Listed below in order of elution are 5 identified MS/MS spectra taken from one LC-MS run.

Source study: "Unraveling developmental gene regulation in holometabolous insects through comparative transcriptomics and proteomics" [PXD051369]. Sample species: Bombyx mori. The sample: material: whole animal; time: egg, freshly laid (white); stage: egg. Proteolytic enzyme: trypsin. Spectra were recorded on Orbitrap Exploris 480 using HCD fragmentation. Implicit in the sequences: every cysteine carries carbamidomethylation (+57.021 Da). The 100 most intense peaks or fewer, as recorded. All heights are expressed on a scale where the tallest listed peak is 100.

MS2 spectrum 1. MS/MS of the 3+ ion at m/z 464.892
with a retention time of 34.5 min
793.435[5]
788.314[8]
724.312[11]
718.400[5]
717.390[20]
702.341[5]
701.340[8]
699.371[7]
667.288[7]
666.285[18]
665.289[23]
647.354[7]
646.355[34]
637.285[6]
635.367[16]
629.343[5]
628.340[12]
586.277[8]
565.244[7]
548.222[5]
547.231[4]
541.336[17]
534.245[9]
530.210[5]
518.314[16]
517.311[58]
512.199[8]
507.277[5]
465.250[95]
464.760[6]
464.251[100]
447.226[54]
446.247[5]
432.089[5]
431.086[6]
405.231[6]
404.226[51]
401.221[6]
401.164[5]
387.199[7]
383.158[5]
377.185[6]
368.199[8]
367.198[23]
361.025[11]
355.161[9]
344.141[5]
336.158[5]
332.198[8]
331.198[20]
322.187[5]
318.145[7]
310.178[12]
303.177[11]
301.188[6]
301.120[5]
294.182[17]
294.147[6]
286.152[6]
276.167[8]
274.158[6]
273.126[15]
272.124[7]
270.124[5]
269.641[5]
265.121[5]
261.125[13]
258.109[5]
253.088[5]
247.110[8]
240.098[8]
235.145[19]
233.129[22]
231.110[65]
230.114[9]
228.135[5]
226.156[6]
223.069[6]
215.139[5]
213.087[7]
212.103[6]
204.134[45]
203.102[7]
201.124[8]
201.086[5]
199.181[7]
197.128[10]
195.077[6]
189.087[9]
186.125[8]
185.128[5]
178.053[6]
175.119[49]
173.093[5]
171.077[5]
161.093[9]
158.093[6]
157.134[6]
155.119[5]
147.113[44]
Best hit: TSTEEQAEITQR
Assignment confidence: 0.99
Elemental formula: C55H93N17O25
Monoisotopic mass: 1391.6529 Da
Share of listed intensity explained: 25%
Marked peaks:
y1: 175.119
y2: 303.177
y3: 404.226
y4: 517.311
y5: 646.355
y6: 717.390
b2: 189.087
b5: 548.222
y1-NH3: 158.093
y2-NH3: 286.152
y3-NH3: 387.199
y5-H2O: 628.340
b2-H2O: 171.077
b3-H2O: 272.124
b4-H2O: 401.164
b5-H2O: 530.210
a2: 161.093
y3+i: 405.231
y4+i: 518.314
y5-H2O+i: 629.343
y5+i: 647.354
y6+i: 718.400

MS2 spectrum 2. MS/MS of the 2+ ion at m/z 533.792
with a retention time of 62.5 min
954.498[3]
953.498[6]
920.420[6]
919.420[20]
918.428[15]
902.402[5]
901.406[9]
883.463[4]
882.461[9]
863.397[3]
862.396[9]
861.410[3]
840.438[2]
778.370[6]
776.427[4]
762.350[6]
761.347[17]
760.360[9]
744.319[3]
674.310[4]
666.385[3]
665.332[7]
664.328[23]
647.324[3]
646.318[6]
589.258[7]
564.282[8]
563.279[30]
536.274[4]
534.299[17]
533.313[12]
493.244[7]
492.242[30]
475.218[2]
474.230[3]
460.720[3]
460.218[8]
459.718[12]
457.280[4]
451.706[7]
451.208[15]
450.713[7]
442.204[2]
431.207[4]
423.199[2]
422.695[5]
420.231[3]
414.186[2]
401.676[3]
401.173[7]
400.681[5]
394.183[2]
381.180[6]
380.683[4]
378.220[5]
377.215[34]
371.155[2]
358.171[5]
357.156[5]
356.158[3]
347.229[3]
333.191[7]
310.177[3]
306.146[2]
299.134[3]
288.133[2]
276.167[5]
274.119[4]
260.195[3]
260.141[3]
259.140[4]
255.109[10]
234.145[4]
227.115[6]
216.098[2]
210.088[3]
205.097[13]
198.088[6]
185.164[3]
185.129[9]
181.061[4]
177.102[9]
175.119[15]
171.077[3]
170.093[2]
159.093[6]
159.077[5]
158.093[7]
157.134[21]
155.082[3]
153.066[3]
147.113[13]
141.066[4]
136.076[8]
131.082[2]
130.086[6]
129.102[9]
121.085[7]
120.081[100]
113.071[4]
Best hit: IASETAFLSK
Assignment confidence: 0.99
Elemental formula: C48H79N11O16
Monoisotopic mass: 1065.5706 Da
Share of listed intensity explained: 25%
Marked peaks:
y1: 147.113
y2: 234.145
y3: 347.229
y6: 666.385
y8: 882.461
y9: 953.498
b2: 185.129
y1-H2O: 129.102
y1-NH3: 130.086
a2: 157.134
imm F: 120.081
imm F+i: 121.085
y8+i: 883.463
y9+i: 954.498

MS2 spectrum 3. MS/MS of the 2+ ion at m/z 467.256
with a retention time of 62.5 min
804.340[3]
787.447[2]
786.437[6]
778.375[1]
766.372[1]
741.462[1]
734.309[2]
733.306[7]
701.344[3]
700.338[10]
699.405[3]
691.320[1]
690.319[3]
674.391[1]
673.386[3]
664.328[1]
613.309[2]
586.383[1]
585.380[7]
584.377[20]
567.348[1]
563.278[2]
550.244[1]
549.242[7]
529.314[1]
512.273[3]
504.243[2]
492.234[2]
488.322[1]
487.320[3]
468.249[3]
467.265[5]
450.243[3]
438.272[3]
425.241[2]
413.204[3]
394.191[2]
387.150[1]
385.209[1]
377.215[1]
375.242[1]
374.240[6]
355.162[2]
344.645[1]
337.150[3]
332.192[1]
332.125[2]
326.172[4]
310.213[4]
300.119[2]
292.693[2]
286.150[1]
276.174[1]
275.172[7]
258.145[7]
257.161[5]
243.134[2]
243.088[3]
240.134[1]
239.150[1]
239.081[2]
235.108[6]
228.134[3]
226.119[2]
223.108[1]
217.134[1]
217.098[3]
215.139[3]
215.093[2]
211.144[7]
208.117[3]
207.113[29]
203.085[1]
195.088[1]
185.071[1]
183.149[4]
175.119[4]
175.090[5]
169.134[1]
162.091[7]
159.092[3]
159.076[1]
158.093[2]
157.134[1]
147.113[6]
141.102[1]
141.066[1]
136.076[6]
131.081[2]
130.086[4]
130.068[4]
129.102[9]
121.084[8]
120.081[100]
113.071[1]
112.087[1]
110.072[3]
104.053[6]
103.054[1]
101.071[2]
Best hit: FSDPLVQK
Assignment confidence: 0.99
Elemental formula: C43H68N10O13
Monoisotopic mass: 932.4967 Da
Share of listed intensity explained: 65%
Marked peaks:
y1: 147.113
y2: 275.172
y3: 374.240
y4: 487.320
y5: 584.377
y5²⁺: 292.693
y6: 699.405
y7: 786.437
b2: 235.108
y1-H2O: 129.102
y1-NH3: 130.086
y2-H2O: 257.161
y2-NH3: 258.145
y5-NH3: 567.348
y7-NH3²⁺: 385.209
b2-H2O: 217.098
b3-H2O: 332.125
a2: 207.113
int PL-CO: 183.149
int PL: 211.144
int VQ: 228.134
int SDP: 300.119
int PLV: 310.213
int DPL: 326.172
int SDPL: 413.204
int DPLV: 425.241
int PLVQ: 438.272
imm Q: 101.071
imm F: 120.081
imm F+i: 121.084
a2+i: 208.117
y2+i: 276.174
y3+i: 375.242
y4+i: 488.322
y5+i: 585.380
y5+2i: 586.383
y7+i: 787.447

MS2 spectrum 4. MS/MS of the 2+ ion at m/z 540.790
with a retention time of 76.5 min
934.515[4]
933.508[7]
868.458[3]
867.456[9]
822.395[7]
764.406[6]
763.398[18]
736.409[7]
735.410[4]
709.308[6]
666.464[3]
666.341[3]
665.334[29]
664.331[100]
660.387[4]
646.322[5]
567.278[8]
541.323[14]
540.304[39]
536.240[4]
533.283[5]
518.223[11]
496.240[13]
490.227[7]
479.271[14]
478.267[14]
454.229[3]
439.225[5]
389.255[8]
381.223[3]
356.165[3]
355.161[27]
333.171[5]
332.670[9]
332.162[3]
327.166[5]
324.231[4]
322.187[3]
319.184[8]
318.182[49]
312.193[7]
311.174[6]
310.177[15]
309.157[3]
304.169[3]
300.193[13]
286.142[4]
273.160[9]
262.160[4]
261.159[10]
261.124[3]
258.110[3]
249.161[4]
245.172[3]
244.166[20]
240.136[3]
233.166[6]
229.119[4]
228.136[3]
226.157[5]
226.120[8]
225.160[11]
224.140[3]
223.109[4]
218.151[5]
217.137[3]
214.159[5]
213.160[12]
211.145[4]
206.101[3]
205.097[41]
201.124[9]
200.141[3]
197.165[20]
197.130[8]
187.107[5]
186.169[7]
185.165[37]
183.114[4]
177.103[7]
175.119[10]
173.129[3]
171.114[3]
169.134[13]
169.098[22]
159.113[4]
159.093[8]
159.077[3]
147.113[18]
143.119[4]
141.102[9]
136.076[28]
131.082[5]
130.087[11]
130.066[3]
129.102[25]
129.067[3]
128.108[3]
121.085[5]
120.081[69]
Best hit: FGLVPAGEYK
Assignment confidence: 0.99
Elemental formula: C52H77N11O14
Monoisotopic mass: 1079.5651 Da
Share of listed intensity explained: 62%
Marked peaks:
y1: 147.113
y2: 310.177
y4: 496.240
y5: 567.278
y6: 664.331
y6²⁺: 332.670
y7: 763.398
y9: 933.508
b2: 205.097
b3: 318.182
y1-H2O: 129.102
y1-NH3: 130.087
y6-H2O: 646.322
a2: 177.103
int AG: 129.067
int PA-CO: 141.102
int GL-CO: 143.119
int PA: 169.098
int VP-CO: 169.134
int GL: 171.114
int LV-CO: 185.165
int VP: 197.130
int LV: 213.160
int PAG: 226.120
int AGE: 258.110
int PAGE: 355.161
int PAGEY: 518.223
imm F: 120.081
imm Y: 136.076
imm F+i: 121.085
int LV-CO+i: 186.169
b2+i: 206.101
b3+i: 319.184
y6²⁺+i: 333.171
int PAGE+i: 356.165
y6+i: 665.334
y6+2i: 666.341
y7+i: 764.406
y9+i: 934.515

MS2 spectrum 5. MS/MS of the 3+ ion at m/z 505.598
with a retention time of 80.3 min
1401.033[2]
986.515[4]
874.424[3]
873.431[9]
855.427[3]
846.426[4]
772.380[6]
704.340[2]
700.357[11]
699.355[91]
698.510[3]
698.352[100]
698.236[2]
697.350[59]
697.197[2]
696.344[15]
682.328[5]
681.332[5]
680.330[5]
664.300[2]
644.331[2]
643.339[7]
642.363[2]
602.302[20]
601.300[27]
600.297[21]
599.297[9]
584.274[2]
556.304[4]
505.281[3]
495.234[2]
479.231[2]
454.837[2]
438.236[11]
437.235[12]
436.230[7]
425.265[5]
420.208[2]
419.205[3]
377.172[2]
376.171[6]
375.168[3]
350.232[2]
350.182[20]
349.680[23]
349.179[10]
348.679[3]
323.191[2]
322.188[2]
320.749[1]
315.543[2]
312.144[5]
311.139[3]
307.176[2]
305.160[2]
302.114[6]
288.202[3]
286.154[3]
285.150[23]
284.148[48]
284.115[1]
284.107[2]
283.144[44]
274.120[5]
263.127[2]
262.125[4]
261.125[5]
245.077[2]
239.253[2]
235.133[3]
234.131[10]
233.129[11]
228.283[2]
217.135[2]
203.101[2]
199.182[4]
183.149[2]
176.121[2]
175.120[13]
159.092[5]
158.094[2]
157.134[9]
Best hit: KVDWLTESMHLR
Assignment confidence: 0.90
Elemental formula: C67H107N19O19S
Monoisotopic mass: 1513.7711 Da
Share of listed intensity explained: 8%
Marked peaks:
y1: 175.120
y2: 288.202
y3: 425.265
y4: 556.304
y5: 643.339
y6: 772.380
y7: 873.431
y8: 986.515
b5: 642.363
y1-NH3: 158.094
b7-NH3: 855.427
imm W: 159.092
y1+i: 176.121